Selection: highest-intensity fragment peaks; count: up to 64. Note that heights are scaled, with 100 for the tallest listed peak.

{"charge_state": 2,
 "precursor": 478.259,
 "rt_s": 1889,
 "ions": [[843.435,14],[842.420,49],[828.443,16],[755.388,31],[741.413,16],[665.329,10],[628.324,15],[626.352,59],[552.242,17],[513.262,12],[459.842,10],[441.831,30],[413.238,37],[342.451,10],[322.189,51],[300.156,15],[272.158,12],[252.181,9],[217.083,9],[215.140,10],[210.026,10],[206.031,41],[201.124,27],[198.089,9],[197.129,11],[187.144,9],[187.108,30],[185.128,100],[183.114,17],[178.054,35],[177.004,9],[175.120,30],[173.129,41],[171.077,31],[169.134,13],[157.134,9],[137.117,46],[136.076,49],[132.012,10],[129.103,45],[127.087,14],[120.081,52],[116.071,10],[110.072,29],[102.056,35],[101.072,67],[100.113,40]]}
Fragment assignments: y1 +R(+10) at 185.128 | y2 +D at 300.156 | y3 +I at 413.238 | y5 +NV at 626.352 | y6 +E at 755.388 | y7 +S at 842.420 | b2 +LS at 201.124 | b2-H2O at 183.114 | a2 at 173.129 | imm E at 102.056
Hits: {"LSENVIDR(+10)": 0.99}
Modifications: a heavy SILAC label on R8
Matched intensity: 33%
Cleavages seen: 6 of 7
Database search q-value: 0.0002
Residues the ladder does not order: N4-V5

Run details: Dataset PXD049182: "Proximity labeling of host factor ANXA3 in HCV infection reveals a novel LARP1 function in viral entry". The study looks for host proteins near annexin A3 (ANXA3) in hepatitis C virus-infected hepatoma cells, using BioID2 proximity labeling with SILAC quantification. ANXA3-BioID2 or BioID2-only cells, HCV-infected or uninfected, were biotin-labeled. Conditions of this sample: organism: Homo sapiens; hepatitis C virus; strain: Huh7.5; material: cell lysate streptavidin pull-down; extract: biotinylated proteins, streptavidin enrichment, in-gel trypsin digest. Cleaved with trypsin. Run on Q Exactive, fragmented with HCD.